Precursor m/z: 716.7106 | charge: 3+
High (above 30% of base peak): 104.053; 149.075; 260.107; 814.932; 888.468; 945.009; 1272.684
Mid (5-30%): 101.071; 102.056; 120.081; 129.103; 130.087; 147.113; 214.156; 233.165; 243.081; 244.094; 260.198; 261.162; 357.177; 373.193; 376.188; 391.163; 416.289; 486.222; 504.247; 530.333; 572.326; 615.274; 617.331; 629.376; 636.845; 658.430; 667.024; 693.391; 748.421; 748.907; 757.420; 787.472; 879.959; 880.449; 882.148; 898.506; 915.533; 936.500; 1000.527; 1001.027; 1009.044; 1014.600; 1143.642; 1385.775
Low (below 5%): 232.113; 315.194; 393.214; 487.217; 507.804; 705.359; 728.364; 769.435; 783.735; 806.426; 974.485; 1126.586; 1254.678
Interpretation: MQLFDQLEEVQEKNGVIK - 99%
Modified residues: none | Formula: C94H154N24O31S | Precursor mass error: +7.8 ppm | Intensity explained: 85% | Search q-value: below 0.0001 | Protein match: Small ribosomal subunit protein bS1 (rpsA, Q726F8) | Location: 108-125 | Organism: Nitratidesulfovibrio vulgaris | Precursor neutral mass: 2147.110 Da
Marked peaks:
| m/z | ion |
|---|---|
| 260.107 | b2 |
| 104.053 | immonium M |
| 945.009 | y16++ |
| 888.468 | y15++ |
| 814.932 | y14++ |
| 1272.684 | y11 |
| 915.533 | y8 |
| 373.193 | b3 |
| 243.081 | b2-NH3 |
| 1143.642 | y10 |
| 1014.600 | y9 |
| 260.198 | y2 |
| 1001.027 | y17-NH3++ iso1 |
| 147.113 | y1 |
| 787.472 | y7 |
| 391.163 | int FDQ |
| 748.907 | y13-NH3++ |
| 120.081 | immonium F |
| 757.420 | y13++ |
| 693.391 | y12++ |
| 504.247 | int QLFD |
| 129.103 | y1-H2O |
| 244.094 | int DQ |
| 1000.527 | y17-NH3++ |
| 658.430 | y6 |
| 101.071 | immonium Q |
| 636.845 | y11++ |
| 1385.775 | y12 |
| 530.333 | y5 |
| 233.165 | int LF-CO |
| 898.506 | y8-NH3 |
| 130.087 | y1-NH3 |
| 261.162 | int LF |
| 486.222 | int DQLE |
| 572.326 | y10++ |
| 936.500 | y16-NH3++ |
| 357.177 | int DQL |
| 416.289 | y4 |
| 376.188 | int LFD |
| 1009.044 | y17++ |
| 748.421 | y13-H2O++ |
| 879.959 | y15-NH3++ |
| 102.056 | immonium E |
| 1254.678 | y11-H2O |
| 507.804 | y9++ |
| 806.426 | y14-NH3++ |
| 232.113 | a2 |

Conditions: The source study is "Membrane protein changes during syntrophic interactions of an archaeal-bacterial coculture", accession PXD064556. The study covers Nitratidesulfovibrio vulgaris str. Hildenborough and Methanococcus maripaludis S2. The sample: material: whole cells; medium: CCMA medium, anaerobic, 37 °C; time: stationary phase. Digestion of the proteins employed trypsin. The measurements used Orbitrap Exploris 480 as the mass spectrometer and HCD for fragmentation.